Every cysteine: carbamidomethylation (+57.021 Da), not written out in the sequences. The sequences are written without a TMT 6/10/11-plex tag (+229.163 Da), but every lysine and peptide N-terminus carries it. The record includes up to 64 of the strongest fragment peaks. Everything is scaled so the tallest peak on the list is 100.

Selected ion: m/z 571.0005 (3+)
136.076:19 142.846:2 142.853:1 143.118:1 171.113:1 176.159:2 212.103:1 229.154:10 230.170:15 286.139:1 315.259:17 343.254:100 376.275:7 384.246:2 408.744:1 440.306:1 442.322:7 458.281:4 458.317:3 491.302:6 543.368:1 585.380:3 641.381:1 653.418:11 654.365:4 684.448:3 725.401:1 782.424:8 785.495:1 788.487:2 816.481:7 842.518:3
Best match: IVPNYIGAYDK
Probability: 0.99
Modified residues: only the fixed ones
Molecular formula: C75[13C]8H129N15[15N]2O21
Share of listed intensity explained: 84%
Cleavages seen: 9 of 10
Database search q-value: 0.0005
Measured neutral mass: 1709.980 Da
Peak assignments: 136.076 = Y immonium; 143.118 = internal IG-CO; 171.113 = internal IG; 212.103 = internal PN; 230.170 = cleaved tag; 315.259 = a_1; 343.254 = b_1; 376.275 = y_1; 442.322 = b_2; 491.302 = y_2; 653.418 = b_4; 654.365 = y_3; 725.401 = y_4; 782.424 = y_5; 788.487 = a_5; 816.481 = b_5

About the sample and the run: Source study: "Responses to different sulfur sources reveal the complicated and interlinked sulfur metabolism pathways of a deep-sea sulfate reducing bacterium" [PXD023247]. The sample analysed here came from Oceanidesulfovibrio marinus. The sample: run type: fraction series; strain: CS1; material: cells. Proteolysis: trypsin. Which instrument and fragmentation? Q Exactive Plus and HCD.